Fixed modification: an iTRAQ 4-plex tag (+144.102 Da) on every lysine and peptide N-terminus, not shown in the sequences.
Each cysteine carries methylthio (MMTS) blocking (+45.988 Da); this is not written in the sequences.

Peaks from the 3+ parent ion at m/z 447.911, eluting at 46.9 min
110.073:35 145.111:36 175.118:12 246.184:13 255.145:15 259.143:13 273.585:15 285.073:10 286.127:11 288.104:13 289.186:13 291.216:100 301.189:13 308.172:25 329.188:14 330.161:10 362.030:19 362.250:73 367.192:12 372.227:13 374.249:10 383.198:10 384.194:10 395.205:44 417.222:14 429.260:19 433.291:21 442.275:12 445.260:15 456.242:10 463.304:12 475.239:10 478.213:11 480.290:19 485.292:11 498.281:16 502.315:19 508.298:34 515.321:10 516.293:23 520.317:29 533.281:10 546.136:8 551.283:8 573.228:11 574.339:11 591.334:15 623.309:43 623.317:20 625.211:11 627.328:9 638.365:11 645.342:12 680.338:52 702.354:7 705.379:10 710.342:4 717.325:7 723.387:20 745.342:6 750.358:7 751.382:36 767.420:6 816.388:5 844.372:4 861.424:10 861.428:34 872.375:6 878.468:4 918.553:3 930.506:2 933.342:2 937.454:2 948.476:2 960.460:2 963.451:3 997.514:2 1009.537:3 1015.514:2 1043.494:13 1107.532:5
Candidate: YSIDGAAGTAK - 0.99
Modified residues: only the fixed ones; Chemical formula: C53[13C]6H96N14[15N]2O19; Calculated mass: 1340.7180 Da; Matched intensity: 42%
Fragment assignments:
291.22,y1
362.25,y2
463.30,y3
520.32,y4
308.17,b1
395.21,b2
508.30,b3
623.32,b4
680.34,b5
751.38,b6
502.32,y4-H2O
574.34,y5-NH3
930.51,y9-NH3
861.42,b8-H2O
480.29,a3
145.11,intact tag

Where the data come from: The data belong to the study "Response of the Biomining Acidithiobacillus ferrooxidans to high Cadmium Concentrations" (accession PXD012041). The sample under study is from Acidithiobacillus ferrooxidans ATCC 53993. The sample: strain: ATCC 53993; material: cells; itraq mix: control (114), adapted to 100 mM CdSO4 (115), 60 min shock in 75 mM CdSO4 (116). Peptides were generated by digestion with trypsin. Acquisition instrument: TripleTOF 5600.